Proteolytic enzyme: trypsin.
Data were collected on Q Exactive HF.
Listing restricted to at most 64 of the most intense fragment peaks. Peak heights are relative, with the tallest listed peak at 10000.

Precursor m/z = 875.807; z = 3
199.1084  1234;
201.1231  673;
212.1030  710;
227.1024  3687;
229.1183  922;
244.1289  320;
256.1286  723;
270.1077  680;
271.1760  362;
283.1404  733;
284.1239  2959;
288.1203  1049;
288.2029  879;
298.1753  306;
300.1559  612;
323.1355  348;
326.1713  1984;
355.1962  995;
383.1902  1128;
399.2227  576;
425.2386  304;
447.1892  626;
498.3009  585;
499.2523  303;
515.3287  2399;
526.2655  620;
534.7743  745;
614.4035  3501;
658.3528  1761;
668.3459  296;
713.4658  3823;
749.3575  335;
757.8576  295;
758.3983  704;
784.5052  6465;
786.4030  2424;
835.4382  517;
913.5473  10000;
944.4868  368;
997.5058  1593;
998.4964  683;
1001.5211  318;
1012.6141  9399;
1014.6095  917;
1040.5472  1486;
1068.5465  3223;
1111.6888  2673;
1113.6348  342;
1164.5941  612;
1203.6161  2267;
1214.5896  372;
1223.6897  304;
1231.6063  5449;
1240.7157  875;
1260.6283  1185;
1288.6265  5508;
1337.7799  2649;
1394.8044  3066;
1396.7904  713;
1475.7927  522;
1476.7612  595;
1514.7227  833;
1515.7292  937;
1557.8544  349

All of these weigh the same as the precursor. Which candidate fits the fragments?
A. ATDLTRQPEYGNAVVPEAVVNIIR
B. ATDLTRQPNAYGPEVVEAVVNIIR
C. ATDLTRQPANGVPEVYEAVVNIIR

The answer is B.

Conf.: 99%
Fragment assignments: y2 = 288.2029, y4 = 515.3287, y5 = 614.4035, y6 = 713.4658, y7 = 784.5052, y8 = 913.5473, y9 = 1012.6141, y10 = 1111.6888, y11 = 1240.7157, y12 = 1337.7799, y13 = 1394.8044, y14 = 1557.8544, b3 = 288.1203, b6 = 658.3528, b7 = 786.4030, b9 = 997.5058, b9(2+) = 499.2523, b10 = 1068.5465, b10(2+) = 534.7743, b11 = 1231.6063, b12 = 1288.6265, b14 = 1514.7227, b14(2+) = 757.8576, y2-NH3 = 271.1760, y4-NH3 = 498.3009, y11-NH3 = 1223.6897, b3-H2O = 270.1077, b4-H2O = 383.1902, b10-NH3(2+) = 526.2655, b11-NH3 = 1214.5896, b14-NH3(2+) = 749.3575, a10 = 1040.5472, a11 = 1203.6161, a12 = 1260.6283, PE-CO internal = 199.1084, DL-CO internal = 201.1231, PN internal = 212.1030, PE internal = 227.1024, DL internal = 229.1183, PNA internal = 283.1404, GPE internal = 284.1239, VEA internal = 300.1559, PEV internal = 326.1713, VVEA internal = 399.2227, PEVV internal = 425.2386, YGPE internal = 447.1892, b14 isotope = 1515.7292